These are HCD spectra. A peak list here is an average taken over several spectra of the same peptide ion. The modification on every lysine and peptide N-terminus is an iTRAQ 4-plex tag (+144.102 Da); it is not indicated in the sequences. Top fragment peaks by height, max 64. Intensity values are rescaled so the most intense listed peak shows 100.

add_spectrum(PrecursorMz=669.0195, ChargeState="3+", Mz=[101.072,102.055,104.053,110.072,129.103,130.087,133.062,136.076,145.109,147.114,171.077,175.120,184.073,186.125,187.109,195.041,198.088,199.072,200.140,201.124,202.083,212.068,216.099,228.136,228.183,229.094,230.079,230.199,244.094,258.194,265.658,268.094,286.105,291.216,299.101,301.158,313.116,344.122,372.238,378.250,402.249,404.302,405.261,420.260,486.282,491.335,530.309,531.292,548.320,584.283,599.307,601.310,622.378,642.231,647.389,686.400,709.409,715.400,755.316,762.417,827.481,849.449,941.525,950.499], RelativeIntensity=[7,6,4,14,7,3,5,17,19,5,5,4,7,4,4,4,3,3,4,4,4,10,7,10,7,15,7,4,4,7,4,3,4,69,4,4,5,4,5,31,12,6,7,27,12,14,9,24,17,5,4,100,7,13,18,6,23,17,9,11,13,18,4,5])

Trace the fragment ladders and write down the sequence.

The 3+ precursor at m/z 669.0195 corresponds to a neutral mass of 2004.037 Da.

y series, read from the C-terminus, beginning at water plus a proton (19.018):
y1 291.216: +272.198 = K(+144.10)
y2 420.260: +129.044 = E
y3 548.320: +128.060 = Q
y4 647.389: +99.069 = V
y5 762.417: +115.028 = D
y6 849.449: +87.032 = S
y7 950.499: +101.050 = T
Final y -> MH+: 1054.54 = unidentified residues

Start at 1.007 (a proton) and follow the b series from the N-terminus:
b1 258.194: +257.187 = L/I with the terminal +144.10
b2 372.238: +114.044 = N
b3 486.282: +114.044 = N
b4 601.310: +115.028 = D
b6 827.481: +226.171 = perhaps L/I + L/I
b7 941.525: +114.044 = N

Between the cleavages of b 941.525 and y 950.499, by the precursor mass: 114.03 = N

So far the sequence reads LNND{226.171}NNTSDVQEK, with masses in place of the unread parts. L stands for leucine or isoleucine, which have the same mass.

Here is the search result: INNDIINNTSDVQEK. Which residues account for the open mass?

II accounts for the 226.171 gap (calc. 226.168).
Peptide mass: 2004.037 Da (calculated).

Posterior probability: 99%
Fragment ions: 291.216 is y1, 420.260 is y2, 548.320 is y3, 647.389 is y4, 762.417 is y5, 849.449 is y6, 950.499 is y7, 258.194 is b1, 372.238 is b2, 486.282 is b3, 601.310 is b4, 827.481 is b6, 941.525 is b7, 402.249 is y2-H2O, 530.309 is y3-H2O, 531.292 is y3-NH3, 265.658 is y3-H2O 2+, 584.283 is b4-NH3, 230.199 is a1, 198.088 is internal-NT-H2O, 200.140 is internal-IN-CO, 202.083 is internal-ND-CO, 216.099 is internal-NT, 228.136 is internal-IN, 229.094 is internal-NN, 230.079 is internal-ND, 344.122 is internal-NND, 101.072 is immonium Q, 102.055 is immonium E, 145.109 is cleaved tag